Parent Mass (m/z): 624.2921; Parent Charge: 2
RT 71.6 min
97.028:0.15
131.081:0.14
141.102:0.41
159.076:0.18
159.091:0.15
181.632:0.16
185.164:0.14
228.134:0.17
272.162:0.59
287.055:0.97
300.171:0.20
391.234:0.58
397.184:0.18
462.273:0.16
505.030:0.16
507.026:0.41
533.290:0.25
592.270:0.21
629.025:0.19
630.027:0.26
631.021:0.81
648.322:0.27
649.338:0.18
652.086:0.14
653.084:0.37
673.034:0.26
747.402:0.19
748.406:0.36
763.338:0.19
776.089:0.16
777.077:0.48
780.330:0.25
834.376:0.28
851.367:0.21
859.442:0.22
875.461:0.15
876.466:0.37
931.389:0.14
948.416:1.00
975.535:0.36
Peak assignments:
y4+ 533.290
y6+ 763.338
y7+ 834.376
y8+ 948.416
b2+ 300.171
y8-NH3+ 931.389
b3-NH3+ 397.184
Imm-W 159.091
Top hit: LWNADDWATR
Conf.: strong
Chemical formula: C56H78N16O17
Monoisotopic mass: 1246.5731 Da
Precursor mass error: -2.8 ppm
Intensity explained: 20%
Bonds covered: 4 of 9
Precursor neutral mass: 1246.570 Da
Peptide ends: one end was not made by the enzyme
Residues whose order the peaks leave open: L1-W2, W7-R10

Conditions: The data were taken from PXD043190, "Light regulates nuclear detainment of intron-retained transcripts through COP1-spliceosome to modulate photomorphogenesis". Species sampled: Arabidopsis thaliana. Experimental condition: genotype: DCS2 overexpression (YFP tag); treatment: immunoprecipitation bait DCS2 (YFP tag). Protein digestion was performed with trypsin. Peptides were fragmented with HCD and the spectra were recorded on Orbitrap Fusion.